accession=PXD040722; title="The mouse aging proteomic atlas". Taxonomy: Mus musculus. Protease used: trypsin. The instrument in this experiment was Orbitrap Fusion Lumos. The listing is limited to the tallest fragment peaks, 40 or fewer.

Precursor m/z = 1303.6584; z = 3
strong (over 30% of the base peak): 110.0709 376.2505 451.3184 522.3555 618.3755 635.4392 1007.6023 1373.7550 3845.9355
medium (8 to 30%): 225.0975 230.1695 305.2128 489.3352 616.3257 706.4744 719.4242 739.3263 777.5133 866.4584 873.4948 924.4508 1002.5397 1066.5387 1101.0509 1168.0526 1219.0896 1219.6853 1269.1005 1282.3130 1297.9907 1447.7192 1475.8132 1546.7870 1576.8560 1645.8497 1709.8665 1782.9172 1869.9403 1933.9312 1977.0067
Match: [+304.2071]-ALETM[+15.9949]AEQTTDVVHSPSTDTTPGPDTEAALAK[+304.2071]
Confidence: 0.99
Monoisotopic mass: 3907.9494 Da
Mass error: +1.0 ppm
Explained intensity: 77%
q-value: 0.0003
From protein: Microtubule-associated protein 4 (Map4, P27546)
Residues: 240-271
Residues the ladder does not order: A6-E7, Q8-V13, H14-S15, P16-T21, P22-G23, P24-D25, T26-E27
Assignments:
ion	m/z
Imm-H	110.0709
int(HS)	225.0975
tag ion	305.2128
b1	376.2505
y1	451.3184
b2	489.3352
y2	522.3555
b3	618.3755
y3	635.4392
y4	706.4744
b4	719.4242
y5	777.5133
b5	866.4584
b6-CH4SO	873.4948
b7-CH4SO	1002.5397
y7	1007.6023
b7	1066.5387
y9	1219.6853
precursor-CH4SO(3+)	1282.3130
y11	1373.7550
b11-CH4SO	1447.7192
b12-CH4SO	1546.7870
b13-CH4SO	1645.8497
b13	1709.8665
b14-CH4SO	1782.9172
b15-CH4SO	1869.9403
b15	1933.9312